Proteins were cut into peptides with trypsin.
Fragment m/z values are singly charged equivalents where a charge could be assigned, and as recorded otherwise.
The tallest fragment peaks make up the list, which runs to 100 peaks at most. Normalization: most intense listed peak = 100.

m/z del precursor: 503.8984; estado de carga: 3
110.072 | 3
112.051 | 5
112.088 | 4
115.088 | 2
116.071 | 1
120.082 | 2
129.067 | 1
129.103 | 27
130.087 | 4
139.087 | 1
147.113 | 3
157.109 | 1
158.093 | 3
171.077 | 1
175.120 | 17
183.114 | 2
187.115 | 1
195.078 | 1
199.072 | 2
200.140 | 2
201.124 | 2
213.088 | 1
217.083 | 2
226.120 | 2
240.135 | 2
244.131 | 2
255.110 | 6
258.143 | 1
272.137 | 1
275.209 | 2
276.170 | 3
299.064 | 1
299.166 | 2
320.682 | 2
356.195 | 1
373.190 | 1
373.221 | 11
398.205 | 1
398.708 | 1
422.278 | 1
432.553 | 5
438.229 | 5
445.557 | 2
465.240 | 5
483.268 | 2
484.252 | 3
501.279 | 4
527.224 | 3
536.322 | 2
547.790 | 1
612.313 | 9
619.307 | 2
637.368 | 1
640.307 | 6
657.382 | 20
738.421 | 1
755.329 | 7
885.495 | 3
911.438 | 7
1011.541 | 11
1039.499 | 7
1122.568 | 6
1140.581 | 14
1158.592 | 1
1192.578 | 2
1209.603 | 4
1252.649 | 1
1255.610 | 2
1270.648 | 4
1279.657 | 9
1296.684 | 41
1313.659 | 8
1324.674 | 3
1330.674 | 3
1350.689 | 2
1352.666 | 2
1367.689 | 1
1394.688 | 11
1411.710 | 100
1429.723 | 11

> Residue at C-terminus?
Arginine, symbol R.

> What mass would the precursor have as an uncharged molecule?
That works out to 1508.673 Da: (m/z − 1.00728) × 3.

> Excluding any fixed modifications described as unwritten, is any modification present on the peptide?
Yes. Modification entry: phosphorylation on S5.

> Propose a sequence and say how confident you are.
* DREGS[+79.9663]IDRQPTR - almost certain

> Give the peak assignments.
175.120 (y1), 276.170 (y2), 373.221 (y3), 187.115 (y3(2+)), 501.279 (y4), 657.382 (y5), 885.495 (y7), 272.137 (b2), 157.109 (y1-H2O), 158.093 (y1-NH3), 356.195 (y3-NH3), 483.268 (y4-H2O), 484.252 (y4-NH3), 320.682 (y5-NH3(2+)), 1011.541 (y9-H3PO4), 1140.581 (y10-H3PO4), 1296.684 (y11-H3PO4), 255.110 (b2-NH3), 527.224 (b5-H3PO4), 640.307 (b6-H3PO4), 755.329 (b7-H3PO4), 911.438 (b8-H3PO4), 1039.499 (b9-H3PO4), 619.307 (b11-H3PO4(2+)), 112.088 (immonium R-NH3)

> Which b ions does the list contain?
b2.

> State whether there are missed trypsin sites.
The chain stayed uncut after R2 and R8, which makes 2.